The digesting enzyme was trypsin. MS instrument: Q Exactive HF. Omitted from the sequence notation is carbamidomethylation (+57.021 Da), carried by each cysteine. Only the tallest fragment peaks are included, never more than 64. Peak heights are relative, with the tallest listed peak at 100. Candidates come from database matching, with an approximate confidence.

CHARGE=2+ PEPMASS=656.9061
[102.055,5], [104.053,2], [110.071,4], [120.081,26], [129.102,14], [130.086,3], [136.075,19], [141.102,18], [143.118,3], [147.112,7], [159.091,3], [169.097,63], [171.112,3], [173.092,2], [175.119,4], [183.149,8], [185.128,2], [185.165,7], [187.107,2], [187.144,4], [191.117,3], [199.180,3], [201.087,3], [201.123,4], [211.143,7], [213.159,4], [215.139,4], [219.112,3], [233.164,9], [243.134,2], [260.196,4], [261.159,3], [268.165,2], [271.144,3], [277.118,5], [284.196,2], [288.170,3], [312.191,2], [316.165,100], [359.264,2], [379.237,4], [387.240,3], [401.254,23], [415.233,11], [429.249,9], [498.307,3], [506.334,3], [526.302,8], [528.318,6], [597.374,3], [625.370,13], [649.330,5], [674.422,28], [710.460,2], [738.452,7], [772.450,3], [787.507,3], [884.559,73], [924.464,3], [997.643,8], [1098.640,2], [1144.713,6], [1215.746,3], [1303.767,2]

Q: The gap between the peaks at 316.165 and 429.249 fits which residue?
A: For a gap of 113.084, the match is leucine or isoleucine (L/I), with residue mass 113.084.

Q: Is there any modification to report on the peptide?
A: No, nothing to report.

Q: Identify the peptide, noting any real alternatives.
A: {"PAFIPLPAFVLK": 0.99}

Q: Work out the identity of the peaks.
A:
120.081: immonium F
129.102: y1-18
130.086: y1-17
141.102: a2
147.112: y1
169.097: b2
183.149: IP-28 internal
185.165: VL-28 internal
191.117: AF-28 internal
211.143: IP internal
213.159: VL internal
219.112: AF internal
233.164: FI-28 internal
260.196: y2
261.159: FI internal
288.170: a3
316.165: b3
359.264: y3
401.254: a4
415.233: PAFV internal
429.249: b4
498.307: a5
506.334: y4
526.302: b5
528.318: PAFVL internal
625.370: PLPAFV internal
674.422: y6
787.507: y7
884.559: y8
997.643: y9
1144.713: y10
1215.746: y11

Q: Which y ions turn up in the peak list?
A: y1, y2, y3, y4, y6, y7, y8, y9, y10 and y11.